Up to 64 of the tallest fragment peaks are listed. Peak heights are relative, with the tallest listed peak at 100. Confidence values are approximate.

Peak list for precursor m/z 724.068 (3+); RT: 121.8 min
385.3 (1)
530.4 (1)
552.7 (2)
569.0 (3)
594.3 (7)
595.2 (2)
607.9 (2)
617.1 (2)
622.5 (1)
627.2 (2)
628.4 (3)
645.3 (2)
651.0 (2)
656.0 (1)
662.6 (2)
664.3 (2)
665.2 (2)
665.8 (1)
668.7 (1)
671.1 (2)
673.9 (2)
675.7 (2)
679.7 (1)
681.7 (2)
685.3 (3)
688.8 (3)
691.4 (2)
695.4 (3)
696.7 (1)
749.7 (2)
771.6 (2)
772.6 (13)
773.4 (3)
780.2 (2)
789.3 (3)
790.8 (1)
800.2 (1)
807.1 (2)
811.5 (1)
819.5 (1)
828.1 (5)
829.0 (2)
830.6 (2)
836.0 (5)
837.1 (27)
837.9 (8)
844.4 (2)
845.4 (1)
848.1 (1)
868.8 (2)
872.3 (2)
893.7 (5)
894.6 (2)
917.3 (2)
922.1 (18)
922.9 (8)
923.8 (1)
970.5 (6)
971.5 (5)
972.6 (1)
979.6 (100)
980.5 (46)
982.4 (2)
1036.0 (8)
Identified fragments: {"y5": 594.3, "y13^2": 772.6, "y14^2": 837.1, "y15^2": 893.7, "y16^2": 922.1, "y17^2": 979.6, "y18^2": 1036.0, "b6": 627.2, "b12^2": 664.3, "y5 iso1": 595.2}
Likeliest peptide: VIDGLETLDELEK(+8)LPVNEK(+8)
ID confidence: confident
PTMs: a heavy SILAC label on K13 and a heavy SILAC label on K19; Molecular formula: C83[13C]12H160N18[15N]4O34; Bond coverage: 8 of 18; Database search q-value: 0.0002; Source protein: Peptidyl-prolyl cis-trans isomerase-like 3 (PPIL3, Q9H2H8); Position in protein: 121-139; Organism: Homo sapiens

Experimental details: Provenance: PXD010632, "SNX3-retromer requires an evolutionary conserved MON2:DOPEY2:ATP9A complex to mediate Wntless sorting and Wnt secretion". Source organism: Homo sapiens. Sample details: strain: RPE-1; material: cell lysate; extract: GFP nanotrap immunoprecipitation; silac channels: GFP (light), GFP-SNX3 (medium), GFP-SNX12 (heavy). Protein digestion was performed with trypsin. Instrument = LTQ Orbitrap Velos; fragmentation = CID. Fragment m/z values are accurate only to about 0.5.